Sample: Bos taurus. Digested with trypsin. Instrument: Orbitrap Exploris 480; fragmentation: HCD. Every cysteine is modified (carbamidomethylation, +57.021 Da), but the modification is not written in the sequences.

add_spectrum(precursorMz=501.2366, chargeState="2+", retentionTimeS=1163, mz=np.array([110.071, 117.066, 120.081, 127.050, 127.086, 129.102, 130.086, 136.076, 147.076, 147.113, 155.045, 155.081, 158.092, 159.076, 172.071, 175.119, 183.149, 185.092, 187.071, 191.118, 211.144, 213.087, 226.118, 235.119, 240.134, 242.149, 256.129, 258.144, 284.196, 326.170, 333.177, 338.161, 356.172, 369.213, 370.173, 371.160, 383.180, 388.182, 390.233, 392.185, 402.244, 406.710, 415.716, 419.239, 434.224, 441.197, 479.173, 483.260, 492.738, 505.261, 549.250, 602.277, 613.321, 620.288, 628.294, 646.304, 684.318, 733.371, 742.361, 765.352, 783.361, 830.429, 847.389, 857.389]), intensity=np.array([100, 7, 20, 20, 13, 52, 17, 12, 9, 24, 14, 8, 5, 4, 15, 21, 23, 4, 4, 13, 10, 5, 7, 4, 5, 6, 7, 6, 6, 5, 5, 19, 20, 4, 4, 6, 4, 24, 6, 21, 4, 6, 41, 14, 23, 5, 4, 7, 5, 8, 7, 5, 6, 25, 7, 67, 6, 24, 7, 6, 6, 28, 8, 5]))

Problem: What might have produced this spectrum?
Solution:
  AFHPDTGEK	high

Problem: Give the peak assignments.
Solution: imm(H) 110.071; y_6 646.304; y_1-18 129.102; y_1 147.113; y_4 434.224; y_7(2+) 392.185; b_3 356.172; imm(F) 120.081; b_3-18 338.161; y_1-17 130.086; a_2 191.118; y_5 549.250; y_6-18 628.294; y_7-18 765.352; y_7 783.361; y_2-18 258.144; int PD 213.087; y_3 333.177; y_7-18(2+) 383.180; int GE 187.071; int HP 235.119; int TG 159.076; int PD-28 185.092

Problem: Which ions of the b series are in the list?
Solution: b3.

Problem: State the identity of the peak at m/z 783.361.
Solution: The signal at m/z 783.361 is annotated y_7: the last 7 residues (HPDTGEK), charge 1+.